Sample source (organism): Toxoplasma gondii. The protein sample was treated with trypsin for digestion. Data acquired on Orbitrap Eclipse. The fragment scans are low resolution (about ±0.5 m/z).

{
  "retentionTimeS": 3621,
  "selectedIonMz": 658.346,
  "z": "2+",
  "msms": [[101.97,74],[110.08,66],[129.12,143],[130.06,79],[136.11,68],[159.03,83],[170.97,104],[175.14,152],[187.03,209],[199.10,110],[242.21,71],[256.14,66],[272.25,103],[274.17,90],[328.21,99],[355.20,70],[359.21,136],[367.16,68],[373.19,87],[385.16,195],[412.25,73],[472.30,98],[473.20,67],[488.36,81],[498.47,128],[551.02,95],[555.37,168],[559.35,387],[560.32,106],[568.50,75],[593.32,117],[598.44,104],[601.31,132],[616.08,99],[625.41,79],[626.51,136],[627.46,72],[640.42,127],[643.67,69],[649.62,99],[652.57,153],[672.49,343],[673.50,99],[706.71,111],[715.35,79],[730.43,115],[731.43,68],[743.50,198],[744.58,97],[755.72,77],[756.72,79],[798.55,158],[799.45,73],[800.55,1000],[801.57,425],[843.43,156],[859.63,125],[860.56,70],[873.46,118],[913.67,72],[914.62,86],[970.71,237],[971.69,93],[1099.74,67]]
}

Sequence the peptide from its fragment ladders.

The precursor ion (m/z 658.346, charge 2+) has a neutral mass of 1314.677 Da.

y-ion ladder, read starting at the C-terminus, from H2O plus a proton (19.018):
y1 175.14: +156.12 = R
y2 272.25: +97.11 = P
y3 359.21: +86.96 = S
y4 472.30: +113.09 = L/I
y5 559.35: +87.05 = S
y6 672.49: +113.14 = L/I
y7 743.50: +71.01 = A
y8 800.55: +57.05 = G
y9 913.67: +113.12 = L/I
y10 970.71: +57.04 = G
y11 1099.74: +129.03 = E
What remains between the final y ion and the whole peptide (MH+)? 215.94 = a gap consistent with D + T, or E + S

Result: {215.94}EGLGALSLSPR, incomplete where a mass is shown. Leu and Ile weigh the same, so both are written L.

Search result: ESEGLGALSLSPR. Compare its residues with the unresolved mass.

- ES: calculated 216.075, observed 215.94
Whole peptide: calculated 1314.678 Da, measured 1314.677.

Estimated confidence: firm
Fragment matches: 101.97 a1, 175.14 y1, 199.10 b2-H2O, 272.25 y2, 328.21 b3-H2O, 359.21 y3, 385.16 b4-H2O, 472.30 y4, 488.36 a5, 555.37 b6-H2O, 559.35 y5, 560.32 y5 13C, 649.62 parent-H2O++, 672.49 y6, 673.50 y6 13C, 743.50 y7, 744.58 y7 13C, 800.55 y8, 801.57 y8 13C, 913.67 y9, 970.71 y10, 971.69 y10 13C, 1099.74 y11